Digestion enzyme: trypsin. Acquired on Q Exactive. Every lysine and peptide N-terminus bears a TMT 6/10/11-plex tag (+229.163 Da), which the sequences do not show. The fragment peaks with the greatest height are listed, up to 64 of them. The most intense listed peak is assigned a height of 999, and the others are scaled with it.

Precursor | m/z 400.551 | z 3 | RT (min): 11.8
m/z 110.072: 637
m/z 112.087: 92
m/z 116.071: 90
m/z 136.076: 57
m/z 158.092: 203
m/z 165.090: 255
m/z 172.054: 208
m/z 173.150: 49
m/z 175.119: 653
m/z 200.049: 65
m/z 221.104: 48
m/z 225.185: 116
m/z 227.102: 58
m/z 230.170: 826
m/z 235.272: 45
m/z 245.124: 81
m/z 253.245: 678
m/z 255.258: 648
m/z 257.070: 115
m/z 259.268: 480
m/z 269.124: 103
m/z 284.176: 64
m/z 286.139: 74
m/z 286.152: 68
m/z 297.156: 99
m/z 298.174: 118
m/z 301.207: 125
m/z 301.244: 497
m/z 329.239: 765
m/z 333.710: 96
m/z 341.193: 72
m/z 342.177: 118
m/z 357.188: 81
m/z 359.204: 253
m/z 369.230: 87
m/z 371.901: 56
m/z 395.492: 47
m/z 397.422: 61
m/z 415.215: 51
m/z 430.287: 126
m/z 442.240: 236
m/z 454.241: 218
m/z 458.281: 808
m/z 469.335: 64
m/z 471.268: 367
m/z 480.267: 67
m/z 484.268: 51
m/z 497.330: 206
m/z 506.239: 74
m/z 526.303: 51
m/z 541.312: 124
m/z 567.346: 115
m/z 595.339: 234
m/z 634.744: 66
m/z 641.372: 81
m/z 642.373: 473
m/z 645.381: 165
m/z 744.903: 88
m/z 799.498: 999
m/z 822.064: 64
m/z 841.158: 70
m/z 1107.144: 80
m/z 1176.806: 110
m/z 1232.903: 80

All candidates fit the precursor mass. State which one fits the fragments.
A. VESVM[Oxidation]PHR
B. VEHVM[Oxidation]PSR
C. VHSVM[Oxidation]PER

Select B (VEHVM[Oxidation]PSR). b and y ions with a match: 3 for A, 7 for B and 2 for C.

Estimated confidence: 99%
Peak labels: 230.170 = whole tag, 458.281 = b2, 329.239 = b1, 175.119 = y1, 110.072 = imm. H, 301.244 = a1, 359.204 = y3, 442.240 = y4-CH4SO, 595.339 = b3, 158.092 = y1-NH3, 430.287 = a2, 541.312 = y5-CH4SO, 342.177 = y3-NH3, 298.174 = b3 2+, 567.346 = a3, 112.087 = imm. R-NH3, 245.124 = y2-NH3, 506.239 = y4, 341.193 = y3-H2O